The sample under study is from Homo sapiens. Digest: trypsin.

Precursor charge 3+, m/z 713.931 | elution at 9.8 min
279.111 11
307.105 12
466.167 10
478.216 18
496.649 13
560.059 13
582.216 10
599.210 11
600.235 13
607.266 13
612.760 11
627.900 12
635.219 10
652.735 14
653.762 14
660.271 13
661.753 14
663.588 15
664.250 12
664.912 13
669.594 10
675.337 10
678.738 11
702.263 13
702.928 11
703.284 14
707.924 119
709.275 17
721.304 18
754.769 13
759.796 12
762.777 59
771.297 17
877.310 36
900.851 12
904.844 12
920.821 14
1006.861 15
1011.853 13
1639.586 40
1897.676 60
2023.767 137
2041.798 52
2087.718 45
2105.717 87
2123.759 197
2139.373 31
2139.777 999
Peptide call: QNGSNDSDRYS(+79.97)DNEEDSK
Match confidence: 0.65
Not ruled out: QNGSNDSDRY(+79.97)SDNEEDSK, probability 0.30
The peaks do not settle the modification site.
Protein match: Lamina-associated polypeptide 2, isoforms beta/gamma (TMPO, P42167)
Species: Homo sapiens
Neutral mass: 2138.771 Da
Interpreted peaks, assuming the first: 478.216 y4, 599.210 b6-NH3, 607.266 y5, 612.760 y10-H3PO4^2+, 652.735 b11^2+, 661.753 y10^2+, 703.284 y6-H2O, 707.924 p-H2O^3+, 721.304 y6, 762.777 y12^2+, 771.297 y13-H3PO4^2+, 877.310 y14^2+, 904.844 b16-H3PO4^2+, 920.821 y15^2+, 1639.586 y13, 1897.676 y16, 2139.777 p